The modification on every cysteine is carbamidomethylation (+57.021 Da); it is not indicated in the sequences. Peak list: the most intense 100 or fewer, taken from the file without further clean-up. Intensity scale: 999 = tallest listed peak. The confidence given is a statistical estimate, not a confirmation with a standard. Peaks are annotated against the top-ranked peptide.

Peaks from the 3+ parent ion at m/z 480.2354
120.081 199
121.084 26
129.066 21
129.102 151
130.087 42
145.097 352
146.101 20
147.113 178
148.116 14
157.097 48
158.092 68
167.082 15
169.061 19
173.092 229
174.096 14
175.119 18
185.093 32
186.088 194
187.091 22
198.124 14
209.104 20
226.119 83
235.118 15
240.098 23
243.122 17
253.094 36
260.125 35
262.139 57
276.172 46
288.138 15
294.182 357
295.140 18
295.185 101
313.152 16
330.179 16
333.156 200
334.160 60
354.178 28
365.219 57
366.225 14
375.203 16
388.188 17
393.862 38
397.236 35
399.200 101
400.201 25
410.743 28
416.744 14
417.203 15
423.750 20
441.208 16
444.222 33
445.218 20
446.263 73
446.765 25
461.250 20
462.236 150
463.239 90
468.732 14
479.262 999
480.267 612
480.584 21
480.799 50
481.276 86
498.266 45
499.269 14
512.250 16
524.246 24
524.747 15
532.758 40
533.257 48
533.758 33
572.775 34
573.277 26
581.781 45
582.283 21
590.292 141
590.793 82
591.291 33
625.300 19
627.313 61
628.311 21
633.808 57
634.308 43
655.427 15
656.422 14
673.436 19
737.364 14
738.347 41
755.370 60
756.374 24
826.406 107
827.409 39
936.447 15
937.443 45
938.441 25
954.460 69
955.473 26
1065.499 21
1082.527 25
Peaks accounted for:
* 129.102 = y1-H2O+
* 130.087 = y1-NH3+
* 145.097 = a2+
* 146.101 = a2+ isotope
* 147.113 = y1+
* 148.116 = y1+ isotope
* 157.097 = int SP-CO
* 167.082 = int SP-H2O
* 173.092 = b2+
* 174.096 = b2+ isotope
* 185.093 = int SP
* 198.124 = int PQ-CO
* 226.119 = int PQ
* 253.094 = int HD
* 260.125 = b3+
* 262.139 = y2+
* 295.140 = int SPQ-H2O
* 313.152 = int SPQ
* 354.178 = int PQQ
* 393.862 = y10+++
* 399.200 = y3+
* 400.201 = y3+ isotope
* 441.208 = int SPQQ
* 468.732 = y8-H2O++
* 498.266 = y4+
* 499.269 = y4+ isotope
* 532.758 = y9-H2O++
* 533.257 = y9-NH3++
* 533.758 = y9-NH3++ isotope
* 581.781 = y10-NH3++
* 582.283 = y10-NH3++ isotope
* 590.292 = y10++
* 590.793 = y10++ isotope
* 591.291 = y10++ 2nd isotope
* 625.300 = y11-NH3++
* 627.313 = y5+
* 628.311 = y5+ isotope
* 633.808 = y11++
* 634.308 = y11++ isotope
* 737.364 = y6-H2O+
* 738.347 = y6-NH3+
* 755.370 = y6+
* 756.374 = y6+ isotope
* 826.406 = y7+
* 827.409 = y7+ isotope
* 936.447 = y8-H2O+
* 937.443 = y8-NH3+
* 938.441 = y8-NH3+ isotope
* 954.460 = y8+
* 1065.499 = y9-NH3+
* 1082.527 = y9+
Best hit: TASPQQAQEVHDK
ID confidence: secure, 99%
Modified residues: none
Elemental formula: C59H95N19O23
Intensity explained: 41%
Protein match: Triosephosphate isomerase (tpi1b, A0A8C4EEL3)
Protein's organism: Dicentrarchus labrax
Measured neutral mass: 1437.684 Da
Order taken from the database: T1-A2

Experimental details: This sample is of Dicentrarchus labrax origin. Peptides were produced with trypsin as the protease. Instrument for these spectra: Orbitrap Exploris 480.